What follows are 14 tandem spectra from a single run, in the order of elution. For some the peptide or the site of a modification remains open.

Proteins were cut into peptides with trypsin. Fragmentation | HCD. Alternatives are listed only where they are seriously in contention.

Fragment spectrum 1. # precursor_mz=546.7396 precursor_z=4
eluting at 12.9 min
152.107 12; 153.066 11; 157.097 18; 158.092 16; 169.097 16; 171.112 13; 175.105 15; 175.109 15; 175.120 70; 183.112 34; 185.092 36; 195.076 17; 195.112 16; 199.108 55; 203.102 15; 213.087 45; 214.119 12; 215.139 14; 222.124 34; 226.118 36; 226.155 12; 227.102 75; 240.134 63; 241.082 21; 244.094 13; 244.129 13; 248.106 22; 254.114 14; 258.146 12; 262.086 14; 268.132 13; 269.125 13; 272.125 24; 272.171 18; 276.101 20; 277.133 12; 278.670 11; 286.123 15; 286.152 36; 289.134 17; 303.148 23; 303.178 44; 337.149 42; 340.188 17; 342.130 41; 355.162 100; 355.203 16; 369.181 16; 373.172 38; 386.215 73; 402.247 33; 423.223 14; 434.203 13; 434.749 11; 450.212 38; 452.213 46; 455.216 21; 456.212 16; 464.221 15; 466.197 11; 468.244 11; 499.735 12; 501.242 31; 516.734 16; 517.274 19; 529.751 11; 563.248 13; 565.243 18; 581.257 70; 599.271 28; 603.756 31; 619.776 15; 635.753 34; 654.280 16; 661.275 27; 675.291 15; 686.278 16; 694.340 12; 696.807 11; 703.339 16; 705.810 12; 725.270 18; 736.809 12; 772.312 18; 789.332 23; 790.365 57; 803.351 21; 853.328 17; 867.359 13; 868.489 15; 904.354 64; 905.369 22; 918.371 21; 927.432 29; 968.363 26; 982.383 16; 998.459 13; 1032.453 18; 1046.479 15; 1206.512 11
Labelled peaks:
175.120 y1+ +R
303.178 y2+ +Q
450.212 y3+ +M(ox)
565.243 y4+ +D
725.270 y5+ +C(cam)
853.328 y6+ +Q
968.363 y7+ +D
635.753 y9++ +C(pam)K
686.278 y10++ +T
736.809 y11++ +T
258.146 b2+ +EK
373.172 b3+ +D
599.271 b5+ +PE
158.092 y1-NH3+
286.152 y2-NH3+
386.215 y3-CH4SO+
501.242 y4-CH4SO+
661.275 y5-CH4SO+
789.332 y6-CH4SO+
904.354 y7-CH4SO+
1032.453 y8-CH4SO+
603.756 y9-CH4SO++
654.280 y10-CH4SO++
240.134 b2-H2O+
355.162 b3-H2O+
452.213 b4-H2O+
227.102 b4-NH3++
581.257 b5-H2O+
694.340 b6-H2O+
340.188 int. PEL
342.130 int. DPE
455.216 int. DPEL
Match: EKDPELTTC(pam)KDQC(cam)DM(ox)QR (0.75); other (0.25)

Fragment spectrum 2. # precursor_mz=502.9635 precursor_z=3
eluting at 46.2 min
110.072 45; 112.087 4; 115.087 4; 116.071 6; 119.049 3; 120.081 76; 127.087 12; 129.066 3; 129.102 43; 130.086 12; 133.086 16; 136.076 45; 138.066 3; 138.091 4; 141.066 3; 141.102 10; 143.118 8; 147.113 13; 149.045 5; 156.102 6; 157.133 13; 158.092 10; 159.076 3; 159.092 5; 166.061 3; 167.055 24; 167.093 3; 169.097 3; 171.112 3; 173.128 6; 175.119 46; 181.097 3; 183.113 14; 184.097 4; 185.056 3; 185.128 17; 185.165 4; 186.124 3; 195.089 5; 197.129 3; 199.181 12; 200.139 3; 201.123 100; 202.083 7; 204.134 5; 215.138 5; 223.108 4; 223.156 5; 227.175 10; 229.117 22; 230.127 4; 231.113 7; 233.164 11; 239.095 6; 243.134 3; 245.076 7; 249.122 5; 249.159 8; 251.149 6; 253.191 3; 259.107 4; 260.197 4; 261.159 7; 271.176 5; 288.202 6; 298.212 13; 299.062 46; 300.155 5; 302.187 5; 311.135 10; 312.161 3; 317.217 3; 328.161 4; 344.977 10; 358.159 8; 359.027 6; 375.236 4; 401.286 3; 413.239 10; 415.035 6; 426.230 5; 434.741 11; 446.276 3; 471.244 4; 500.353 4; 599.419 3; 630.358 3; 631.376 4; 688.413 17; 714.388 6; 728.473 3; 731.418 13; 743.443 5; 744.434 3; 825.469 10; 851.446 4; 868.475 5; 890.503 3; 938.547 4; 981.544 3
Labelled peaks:
175.119 y1+ +R
731.418 y6+
868.475 y7+ +H
434.741 y7++
229.117 b2+ +DL
300.155 b3+ +A
413.239 b4+ +L
158.092 y1-NH3+
714.388 y6-NH3+
851.446 y7-NH3+
426.230 y7-NH3++
631.376 y11-NH3++
201.123 a2+
298.212 int. LAL
110.072 imm. H
112.087 imm. R-NH3
Match: DLALILHGSQLK(carb)R (0.85); other (0.15)
Error: +0.6 ppm

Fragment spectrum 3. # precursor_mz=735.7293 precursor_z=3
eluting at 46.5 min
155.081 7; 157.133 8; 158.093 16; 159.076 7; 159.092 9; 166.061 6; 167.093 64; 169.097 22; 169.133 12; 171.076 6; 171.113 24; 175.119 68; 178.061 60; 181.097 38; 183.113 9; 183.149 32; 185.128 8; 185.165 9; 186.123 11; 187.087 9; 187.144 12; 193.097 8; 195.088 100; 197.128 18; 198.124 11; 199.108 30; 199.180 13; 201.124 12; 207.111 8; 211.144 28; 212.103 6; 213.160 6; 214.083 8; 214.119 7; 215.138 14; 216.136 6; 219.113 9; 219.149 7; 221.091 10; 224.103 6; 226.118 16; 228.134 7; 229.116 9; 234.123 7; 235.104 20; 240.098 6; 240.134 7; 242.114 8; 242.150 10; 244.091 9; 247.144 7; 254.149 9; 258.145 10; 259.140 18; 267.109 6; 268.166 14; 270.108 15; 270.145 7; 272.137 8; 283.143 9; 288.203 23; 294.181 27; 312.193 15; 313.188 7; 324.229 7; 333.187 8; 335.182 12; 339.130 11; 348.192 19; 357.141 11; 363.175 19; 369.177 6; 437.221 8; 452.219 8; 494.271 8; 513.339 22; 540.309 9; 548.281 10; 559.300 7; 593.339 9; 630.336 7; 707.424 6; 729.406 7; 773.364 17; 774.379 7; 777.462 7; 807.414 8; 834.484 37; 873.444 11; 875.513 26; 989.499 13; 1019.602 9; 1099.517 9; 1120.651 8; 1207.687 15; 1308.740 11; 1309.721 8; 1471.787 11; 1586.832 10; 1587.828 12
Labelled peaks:
175.119 y1+ +R
494.271 y4+ +AFT
593.339 y5+ +V
777.462 y7+ +AI
834.484 y8+ +G
1019.602 y9+ +K(cam)
1120.651 y10+ +T
1207.687 y11+ +S
1308.740 y12+ +T
1471.787 y13+ +Y
1586.832 y14+ +D
195.088 b2+ +GH
158.093 y1-NH3+
259.140 y2-NH3+
167.093 a2+
242.150 int. GAI
294.181 int. PTL-H2O
312.193 int. PTL
1587.828 y14+ isotope
Match: GHPTLIDYTSTK(cam)GAIVAFTR (0.90)
Error: +3.2 ppm

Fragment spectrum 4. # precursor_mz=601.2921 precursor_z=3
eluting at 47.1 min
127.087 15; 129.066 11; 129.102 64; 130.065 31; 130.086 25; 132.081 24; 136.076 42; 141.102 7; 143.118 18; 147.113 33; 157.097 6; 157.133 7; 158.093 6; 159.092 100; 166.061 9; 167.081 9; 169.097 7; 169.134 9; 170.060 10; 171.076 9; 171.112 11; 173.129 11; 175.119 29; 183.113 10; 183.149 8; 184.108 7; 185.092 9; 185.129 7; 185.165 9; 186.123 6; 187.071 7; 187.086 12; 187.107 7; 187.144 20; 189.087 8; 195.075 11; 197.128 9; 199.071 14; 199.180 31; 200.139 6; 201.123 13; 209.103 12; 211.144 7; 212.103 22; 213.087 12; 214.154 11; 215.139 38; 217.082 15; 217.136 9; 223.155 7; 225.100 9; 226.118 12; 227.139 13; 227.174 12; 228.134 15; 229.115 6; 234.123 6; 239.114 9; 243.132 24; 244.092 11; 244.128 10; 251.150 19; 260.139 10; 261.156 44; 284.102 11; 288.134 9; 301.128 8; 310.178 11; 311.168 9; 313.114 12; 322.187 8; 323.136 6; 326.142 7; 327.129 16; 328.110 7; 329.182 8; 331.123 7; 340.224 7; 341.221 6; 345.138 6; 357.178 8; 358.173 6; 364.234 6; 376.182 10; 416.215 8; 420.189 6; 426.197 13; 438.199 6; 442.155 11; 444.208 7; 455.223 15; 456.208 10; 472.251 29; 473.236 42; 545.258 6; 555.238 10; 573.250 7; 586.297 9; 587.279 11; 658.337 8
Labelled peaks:
147.113 y1+ +K
261.156 y2+ +N
376.182 y3+ +N(deam)
473.236 y4+ +P
587.279 y5+ +N
243.132 b2+ +IE
573.250 b6+
129.102 y1-H2O+
130.086 y1-NH3+
244.128 y2-NH3+
358.173 y3-H2O+
455.223 y4-H2O+
456.208 y4-NH3+
555.238 b6-H2O+
215.139 a2+
545.258 a6+
228.134 int. GGL
244.092 int. EGG
327.129 int. NPN(deam)
331.123 int. SEGG
341.221 int. GGLI
357.178 int. EGGL
159.092 imm. W
Match: IESEGGLIETWNPN(deam)NK (0.80); other (0.20)

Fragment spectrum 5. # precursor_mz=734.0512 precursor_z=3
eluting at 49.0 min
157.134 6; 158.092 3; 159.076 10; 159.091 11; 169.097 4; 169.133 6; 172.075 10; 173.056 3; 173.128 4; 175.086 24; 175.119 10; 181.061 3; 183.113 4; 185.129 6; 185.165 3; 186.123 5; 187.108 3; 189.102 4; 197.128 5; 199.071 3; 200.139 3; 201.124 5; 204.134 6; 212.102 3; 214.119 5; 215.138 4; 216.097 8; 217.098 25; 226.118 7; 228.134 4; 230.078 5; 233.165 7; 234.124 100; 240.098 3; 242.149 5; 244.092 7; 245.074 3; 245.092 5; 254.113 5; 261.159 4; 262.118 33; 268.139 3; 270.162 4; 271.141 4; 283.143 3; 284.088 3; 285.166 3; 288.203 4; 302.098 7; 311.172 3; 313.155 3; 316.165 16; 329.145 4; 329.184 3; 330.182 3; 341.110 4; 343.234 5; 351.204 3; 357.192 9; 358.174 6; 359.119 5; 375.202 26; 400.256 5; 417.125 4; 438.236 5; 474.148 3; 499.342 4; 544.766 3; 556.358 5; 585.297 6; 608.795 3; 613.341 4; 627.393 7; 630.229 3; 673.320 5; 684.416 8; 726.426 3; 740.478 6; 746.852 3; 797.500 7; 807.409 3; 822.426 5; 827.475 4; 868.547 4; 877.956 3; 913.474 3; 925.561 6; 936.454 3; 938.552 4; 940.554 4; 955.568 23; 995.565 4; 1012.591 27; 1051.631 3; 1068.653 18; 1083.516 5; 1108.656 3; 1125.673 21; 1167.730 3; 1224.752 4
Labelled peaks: no ion series assigned
Match: unknown

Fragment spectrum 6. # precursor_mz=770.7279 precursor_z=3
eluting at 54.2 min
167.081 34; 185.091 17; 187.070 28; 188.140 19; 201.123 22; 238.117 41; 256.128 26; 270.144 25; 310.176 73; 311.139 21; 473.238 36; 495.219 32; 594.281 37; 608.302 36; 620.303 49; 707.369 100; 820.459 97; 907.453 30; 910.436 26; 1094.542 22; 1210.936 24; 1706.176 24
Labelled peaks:
310.176 y2+ +YK
473.238 y3+ +Y
620.303 y4+ +F
907.453 y7+ +STV
594.281 b5+
707.369 b6+ +L
820.459 b7+ +I
167.081 int. PS-H2O
185.091 int. PS
187.070 int. GE
201.123 int. TV
238.117 int. PSA-H2O
256.128 int. PSA
311.139 int. FY
495.219 int. IDEH
Match: VIDEHLIPSAAAGESTVFYYK (0.90)
Error: +1.7 ppm

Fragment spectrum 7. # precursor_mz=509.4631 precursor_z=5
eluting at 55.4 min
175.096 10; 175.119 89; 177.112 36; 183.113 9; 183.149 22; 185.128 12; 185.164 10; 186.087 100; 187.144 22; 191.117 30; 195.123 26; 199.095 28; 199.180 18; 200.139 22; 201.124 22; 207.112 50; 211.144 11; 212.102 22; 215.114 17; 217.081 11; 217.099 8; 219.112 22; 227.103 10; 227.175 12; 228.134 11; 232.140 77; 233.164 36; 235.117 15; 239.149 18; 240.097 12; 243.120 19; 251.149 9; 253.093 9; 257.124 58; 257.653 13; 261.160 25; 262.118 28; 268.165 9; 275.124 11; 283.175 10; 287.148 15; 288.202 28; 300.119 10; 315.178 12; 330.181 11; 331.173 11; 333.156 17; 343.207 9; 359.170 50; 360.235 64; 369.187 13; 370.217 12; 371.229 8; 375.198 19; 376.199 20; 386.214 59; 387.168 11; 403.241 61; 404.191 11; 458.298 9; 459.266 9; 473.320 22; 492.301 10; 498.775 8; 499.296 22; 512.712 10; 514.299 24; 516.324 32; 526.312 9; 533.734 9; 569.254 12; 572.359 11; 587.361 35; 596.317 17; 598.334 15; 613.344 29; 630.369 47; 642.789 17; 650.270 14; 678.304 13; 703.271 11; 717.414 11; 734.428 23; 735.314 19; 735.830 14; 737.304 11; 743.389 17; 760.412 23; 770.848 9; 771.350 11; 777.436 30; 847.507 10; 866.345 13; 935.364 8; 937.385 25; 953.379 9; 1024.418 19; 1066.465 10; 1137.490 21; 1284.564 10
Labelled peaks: no ion series assigned
Match: no confident match

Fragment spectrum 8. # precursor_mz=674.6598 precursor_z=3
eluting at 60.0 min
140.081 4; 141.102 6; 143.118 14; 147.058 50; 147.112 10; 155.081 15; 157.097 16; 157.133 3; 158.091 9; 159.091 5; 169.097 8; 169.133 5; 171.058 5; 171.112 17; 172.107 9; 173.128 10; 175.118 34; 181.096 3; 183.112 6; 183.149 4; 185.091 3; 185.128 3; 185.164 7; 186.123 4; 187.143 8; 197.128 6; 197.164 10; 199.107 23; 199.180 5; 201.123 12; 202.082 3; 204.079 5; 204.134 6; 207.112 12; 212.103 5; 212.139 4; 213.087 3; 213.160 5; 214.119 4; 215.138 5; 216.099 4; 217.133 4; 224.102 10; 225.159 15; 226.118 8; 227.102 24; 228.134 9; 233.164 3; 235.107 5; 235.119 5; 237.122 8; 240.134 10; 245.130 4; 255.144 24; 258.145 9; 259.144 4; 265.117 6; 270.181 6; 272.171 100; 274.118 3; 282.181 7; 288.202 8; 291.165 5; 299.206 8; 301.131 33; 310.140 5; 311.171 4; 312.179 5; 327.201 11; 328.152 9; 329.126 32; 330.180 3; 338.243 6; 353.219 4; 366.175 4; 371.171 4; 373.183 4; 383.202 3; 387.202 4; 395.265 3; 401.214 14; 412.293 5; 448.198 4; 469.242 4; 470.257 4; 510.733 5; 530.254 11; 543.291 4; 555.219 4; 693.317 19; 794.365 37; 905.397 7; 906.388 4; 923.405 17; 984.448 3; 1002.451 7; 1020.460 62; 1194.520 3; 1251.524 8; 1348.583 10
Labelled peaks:
175.118 y1+ +R
272.171 y2+ +P
401.214 y3+ +E
530.254 y4+ +E
693.317 y5+ +Y
794.365 y6+ +T
923.405 y7+ +E
1020.460 y8+ +P
510.733 y8++
1251.524 y10+ +GC(pam)
1348.583 y11+ +P
157.097 b2+ +GV
270.181 b3+ +L
327.201 b4+ +G
158.091 y1-NH3+
255.144 y2-NH3+
383.202 y3-H2O+
905.397 y7-H2O+
906.388 y7-NH3+
1002.451 y8-H2O+
299.206 a4+
240.134 int. GLS-H2O
258.145 int. GLS
329.126 int. PGC(pam)
555.219 int. PGC(pam)PE
Match: GVLGLSFPGC(pam)PETYEEPR (0.75); other (0.25)

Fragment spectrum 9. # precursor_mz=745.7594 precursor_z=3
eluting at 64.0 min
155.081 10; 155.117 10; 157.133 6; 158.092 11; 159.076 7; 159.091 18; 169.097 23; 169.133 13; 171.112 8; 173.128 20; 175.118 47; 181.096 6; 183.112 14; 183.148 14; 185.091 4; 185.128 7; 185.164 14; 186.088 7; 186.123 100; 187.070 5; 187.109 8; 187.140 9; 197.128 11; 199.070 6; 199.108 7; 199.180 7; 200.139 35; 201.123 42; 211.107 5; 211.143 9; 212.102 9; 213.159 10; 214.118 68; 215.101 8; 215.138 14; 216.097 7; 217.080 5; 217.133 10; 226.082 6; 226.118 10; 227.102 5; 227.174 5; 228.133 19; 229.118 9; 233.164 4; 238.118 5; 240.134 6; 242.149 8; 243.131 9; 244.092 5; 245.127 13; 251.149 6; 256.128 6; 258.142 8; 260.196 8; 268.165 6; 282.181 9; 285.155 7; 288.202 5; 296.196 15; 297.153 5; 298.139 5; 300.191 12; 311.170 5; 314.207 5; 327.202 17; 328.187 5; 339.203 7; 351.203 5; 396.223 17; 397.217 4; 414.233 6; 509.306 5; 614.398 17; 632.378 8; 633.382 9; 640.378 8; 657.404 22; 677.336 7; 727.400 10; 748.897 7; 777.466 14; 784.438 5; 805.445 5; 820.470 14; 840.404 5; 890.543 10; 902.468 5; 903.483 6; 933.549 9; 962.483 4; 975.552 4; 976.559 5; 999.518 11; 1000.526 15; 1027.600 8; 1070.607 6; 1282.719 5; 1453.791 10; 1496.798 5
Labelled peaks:
175.118 y1+ +R
657.404 y5+
820.470 y6+ +Y
933.549 y7+ +L
1070.607 y8+ +H
1496.798 y14+
748.897 y14++
805.445 y15++ +L
214.118 b2+ +NV
327.202 b3+ +I
414.233 b4+ +S
158.092 y1-NH3+
640.378 y5-NH3+
396.223 b4-H2O+
509.306 b5-H2O+
186.123 a2+
212.102 int. GGP
228.133 int. LGG
238.118 int. PGT-H2O
256.128 int. PGT
282.181 int. VIS-H2O
285.155 int. LGGG
296.196 int. ISI-H2O
300.191 int. VIS
314.207 int. ISI
Match: NVISIVLGGGPGTHLYPLTK(carb)R (0.60); other (0.40)

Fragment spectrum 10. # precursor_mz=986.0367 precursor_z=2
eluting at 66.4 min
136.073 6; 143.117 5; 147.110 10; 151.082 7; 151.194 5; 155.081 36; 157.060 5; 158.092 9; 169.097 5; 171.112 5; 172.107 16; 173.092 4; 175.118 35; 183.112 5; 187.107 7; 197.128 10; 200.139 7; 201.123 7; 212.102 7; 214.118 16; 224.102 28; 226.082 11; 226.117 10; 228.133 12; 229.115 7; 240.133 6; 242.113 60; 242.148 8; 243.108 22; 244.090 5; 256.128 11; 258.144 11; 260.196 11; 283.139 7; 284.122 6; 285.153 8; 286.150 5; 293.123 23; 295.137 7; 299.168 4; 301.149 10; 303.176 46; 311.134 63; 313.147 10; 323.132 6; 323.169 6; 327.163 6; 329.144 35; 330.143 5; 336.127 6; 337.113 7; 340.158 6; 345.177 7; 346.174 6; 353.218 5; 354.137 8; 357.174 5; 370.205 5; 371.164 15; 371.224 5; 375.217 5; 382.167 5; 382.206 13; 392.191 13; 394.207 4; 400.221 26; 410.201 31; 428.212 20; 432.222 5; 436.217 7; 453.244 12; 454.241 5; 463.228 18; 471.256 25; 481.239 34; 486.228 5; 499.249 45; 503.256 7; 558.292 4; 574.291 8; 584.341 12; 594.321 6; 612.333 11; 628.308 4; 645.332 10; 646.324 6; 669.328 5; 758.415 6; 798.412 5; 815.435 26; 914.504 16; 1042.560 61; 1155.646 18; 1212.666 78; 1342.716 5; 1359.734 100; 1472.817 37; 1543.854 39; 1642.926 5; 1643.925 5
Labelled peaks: no ion series assigned
Match: none found

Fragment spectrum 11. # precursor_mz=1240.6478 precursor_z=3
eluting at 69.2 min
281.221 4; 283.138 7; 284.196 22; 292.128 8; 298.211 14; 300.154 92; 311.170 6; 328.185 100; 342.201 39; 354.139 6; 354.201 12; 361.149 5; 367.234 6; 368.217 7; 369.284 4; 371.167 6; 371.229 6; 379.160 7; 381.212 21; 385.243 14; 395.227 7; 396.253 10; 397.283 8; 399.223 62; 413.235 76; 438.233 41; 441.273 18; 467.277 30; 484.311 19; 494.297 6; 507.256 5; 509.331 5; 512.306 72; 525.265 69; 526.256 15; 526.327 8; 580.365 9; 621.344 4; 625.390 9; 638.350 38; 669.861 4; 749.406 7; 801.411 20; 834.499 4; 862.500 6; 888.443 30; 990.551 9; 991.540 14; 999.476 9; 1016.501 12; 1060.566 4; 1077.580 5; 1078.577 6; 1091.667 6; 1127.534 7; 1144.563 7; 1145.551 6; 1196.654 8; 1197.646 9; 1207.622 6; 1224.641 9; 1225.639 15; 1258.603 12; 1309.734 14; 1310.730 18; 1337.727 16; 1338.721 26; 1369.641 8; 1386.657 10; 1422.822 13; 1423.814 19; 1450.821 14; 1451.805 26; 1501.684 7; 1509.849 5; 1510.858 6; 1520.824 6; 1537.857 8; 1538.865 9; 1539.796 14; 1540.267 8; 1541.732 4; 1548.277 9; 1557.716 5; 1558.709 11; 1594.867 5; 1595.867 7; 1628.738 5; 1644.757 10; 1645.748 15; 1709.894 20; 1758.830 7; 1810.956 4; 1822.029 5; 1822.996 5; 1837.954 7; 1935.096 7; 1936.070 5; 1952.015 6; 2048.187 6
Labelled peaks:
381.212 y3+ +FSK
438.233 y4+ +G
525.265 y5+ +S
638.350 y6+ +L
801.411 y7+ +Y
888.443 y8+ +S
1016.501 y9+ +Q
1144.563 y10+ +Q
1258.603 y11+ +N
1386.657 y12+ +Q
1501.684 y13+ +N(deam)
1558.709 y14+ +G
1645.748 y15+ +S
1758.830 y16+ +L
1548.277 y28++
1207.622 y33+++
328.185 b3+ +VLD
441.273 b4+ +L
512.306 b5+ +A
625.390 b6+ +I
507.256 y5-H2O+
999.476 y9-NH3+
1127.534 y10-NH3+
1369.641 y12-NH3+
494.297 b5-H2O+
484.311 a5+
283.138 int. PGQ
292.128 int. SGF
298.211 int. LAI
300.154 int. DLA
311.170 int. PVN
342.201 int. LDL
361.149 int. QSY-H2O
371.167 int. QNQ
371.229 int. LLSG
379.160 int. QSY
413.235 int. LDLA
621.344 int. PVNRPG
Match: VLDLAIPVNRPGQLQSFLLSGN(deam)QNQQSYLSGFSK (0.90)
Error: -2.8 ppm

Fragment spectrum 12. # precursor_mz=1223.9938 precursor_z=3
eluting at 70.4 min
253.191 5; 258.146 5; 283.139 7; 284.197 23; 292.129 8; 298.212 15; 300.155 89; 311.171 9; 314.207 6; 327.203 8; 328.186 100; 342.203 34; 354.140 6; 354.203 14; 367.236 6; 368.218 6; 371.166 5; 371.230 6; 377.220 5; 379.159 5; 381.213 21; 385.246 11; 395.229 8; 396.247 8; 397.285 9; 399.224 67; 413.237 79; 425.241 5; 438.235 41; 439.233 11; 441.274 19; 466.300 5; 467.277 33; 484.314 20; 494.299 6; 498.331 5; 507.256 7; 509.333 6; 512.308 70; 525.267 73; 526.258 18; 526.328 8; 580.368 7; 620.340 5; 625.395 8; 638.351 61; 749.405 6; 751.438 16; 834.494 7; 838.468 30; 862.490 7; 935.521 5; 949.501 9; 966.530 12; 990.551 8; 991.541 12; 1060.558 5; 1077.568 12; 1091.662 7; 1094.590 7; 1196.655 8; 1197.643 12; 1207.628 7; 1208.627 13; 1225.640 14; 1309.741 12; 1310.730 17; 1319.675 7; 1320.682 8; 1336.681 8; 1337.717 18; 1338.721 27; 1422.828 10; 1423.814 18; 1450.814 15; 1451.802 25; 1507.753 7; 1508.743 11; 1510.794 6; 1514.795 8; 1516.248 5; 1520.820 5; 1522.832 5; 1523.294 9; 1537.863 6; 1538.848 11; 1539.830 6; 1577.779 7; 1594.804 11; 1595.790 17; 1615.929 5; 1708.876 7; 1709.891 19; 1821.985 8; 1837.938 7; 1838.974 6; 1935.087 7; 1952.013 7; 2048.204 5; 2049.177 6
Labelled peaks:
381.213 y3+ +FSK
438.235 y4+ +G
525.267 y5+ +S
638.351 y6+ +L
751.438 y7+ +I
838.468 y8+ +S
966.530 y9+ +Q
1094.590 y10+ +Q
1208.627 y11+ +N
1336.681 y12+ +Q
1508.743 y14+ +GN(deam)
1595.790 y15+ +S
1708.876 y16+ +L
1523.294 y28++
328.186 b3+ +VLD
441.274 b4+ +L
512.308 b5+ +A
625.395 b6+ +I
1091.662 b10+
507.256 y5-H2O+
620.340 y6-H2O+
311.171 y6-NH3++
949.501 y9-NH3+
1077.568 y10-NH3+
1319.675 y12-NH3+
1577.779 y15-H2O+
1514.795 y28-NH3++
494.299 b5-H2O+
1709.891 b32-H2O++
484.314 a5+
258.146 int. LSG
283.139 int. PGQ
292.129 int. SGF
298.212 int. LAI
300.155 int. DLA
314.207 int. LLS
342.203 int. LDL
371.166 int. QNQ
371.230 int. LLSG
379.159 int. SGFS
413.237 int. LDLA
1320.682 y12-NH3+ isotope
Match: VLDLAIPVNRPGQIQSFLLSGN(deam)QNQQSILSGFSK (0.25); VLDLAIPVNRPGQIQ(deam)SFLLSGNQNQQSILSGFSK (0.25); VLDLAIPVNRPGQLQ(deam)SFLLSGNQNQQSILSGFSK (0.25); VLDLAIPVNRPGQ(deam)IQSFLLSGNQNQQSILSGFSK (0.15)

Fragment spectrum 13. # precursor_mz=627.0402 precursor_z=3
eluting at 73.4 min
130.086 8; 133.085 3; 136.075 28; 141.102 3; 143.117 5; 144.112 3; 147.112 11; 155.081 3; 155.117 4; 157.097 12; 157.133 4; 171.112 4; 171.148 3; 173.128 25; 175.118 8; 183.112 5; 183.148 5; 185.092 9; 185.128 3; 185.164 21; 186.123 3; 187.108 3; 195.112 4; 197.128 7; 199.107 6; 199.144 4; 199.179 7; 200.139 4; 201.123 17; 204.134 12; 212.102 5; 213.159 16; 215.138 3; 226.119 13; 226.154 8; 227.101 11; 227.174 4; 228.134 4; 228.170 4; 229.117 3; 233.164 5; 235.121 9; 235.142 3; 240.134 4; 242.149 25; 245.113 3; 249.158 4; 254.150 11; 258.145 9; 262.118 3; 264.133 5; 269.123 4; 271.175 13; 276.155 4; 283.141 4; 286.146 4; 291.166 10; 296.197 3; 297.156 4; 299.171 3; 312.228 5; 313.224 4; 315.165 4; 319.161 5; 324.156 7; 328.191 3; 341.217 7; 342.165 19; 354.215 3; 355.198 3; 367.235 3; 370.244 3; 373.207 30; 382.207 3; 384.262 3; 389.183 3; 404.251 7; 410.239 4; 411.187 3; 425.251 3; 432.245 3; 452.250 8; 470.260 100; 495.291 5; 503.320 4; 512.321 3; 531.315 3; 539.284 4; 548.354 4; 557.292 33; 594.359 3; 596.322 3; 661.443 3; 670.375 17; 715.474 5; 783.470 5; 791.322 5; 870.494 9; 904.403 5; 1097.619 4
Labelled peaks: no ion series assigned
Match: unidentified

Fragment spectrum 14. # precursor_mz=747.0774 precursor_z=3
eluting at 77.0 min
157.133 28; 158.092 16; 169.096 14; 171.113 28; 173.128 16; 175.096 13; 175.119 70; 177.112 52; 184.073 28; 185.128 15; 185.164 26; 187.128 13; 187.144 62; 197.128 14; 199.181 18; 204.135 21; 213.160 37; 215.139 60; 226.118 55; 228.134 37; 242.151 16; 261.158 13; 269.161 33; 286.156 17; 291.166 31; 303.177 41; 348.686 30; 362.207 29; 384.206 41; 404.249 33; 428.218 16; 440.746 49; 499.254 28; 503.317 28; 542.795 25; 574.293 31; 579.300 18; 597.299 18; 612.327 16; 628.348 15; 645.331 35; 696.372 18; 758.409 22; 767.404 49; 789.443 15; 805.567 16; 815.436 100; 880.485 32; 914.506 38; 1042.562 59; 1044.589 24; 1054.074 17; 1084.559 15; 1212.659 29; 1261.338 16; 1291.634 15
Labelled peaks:
204.135 y2+ +GK
291.166 y3+ +S
404.249 y4+ +L
503.317 y5+ +V
215.139 b2+ +TL
362.207 b3+ +F
197.128 b2-H2O+
187.144 a2+
Match: TLFLPQC(cam)TDADFILVVLSGK isolated at M+2 (0.70); other (0.30)